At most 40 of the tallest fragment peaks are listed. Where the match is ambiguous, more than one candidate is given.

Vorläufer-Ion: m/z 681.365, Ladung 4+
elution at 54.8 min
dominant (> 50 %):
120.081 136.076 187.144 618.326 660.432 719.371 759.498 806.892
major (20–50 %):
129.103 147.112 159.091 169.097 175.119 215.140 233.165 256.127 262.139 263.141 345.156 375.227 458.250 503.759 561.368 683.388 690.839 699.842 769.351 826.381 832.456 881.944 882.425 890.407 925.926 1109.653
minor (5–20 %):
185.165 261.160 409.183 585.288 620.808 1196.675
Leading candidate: FLNEDDKPHNPMVNAGAIVVTSLIK [probable]
Chemical formula: C121H196N32O37S
Explained intensity: 37%
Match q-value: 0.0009
Protein: Glutaminase kidney isoform, mitochondrial (GLS, O94925)
Measured neutral mass: 2721.431 Da
Specificity: one end was not made by the enzyme
Order taken from the database: F1-L2, N3-V13, A15-G16, T21-S22
Peak assignments:
- Imm-F, 120.081
- y1-18, 129.103
- y1, 147.112
- y3^2, 187.144
- a2, 233.165
- b2, 261.160
- y5, 561.368
- y6, 660.432
- y7, 759.498
- b13^2, 769.351
- b14^2, 826.381
- b16^2, 890.407
- b17^2, 925.926

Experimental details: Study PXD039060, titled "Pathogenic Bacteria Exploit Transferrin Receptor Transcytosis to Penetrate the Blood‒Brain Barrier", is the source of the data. The specimen is from Homo sapiens. enzyme=trypsin. Acquired on Q Exactive HF with HCD.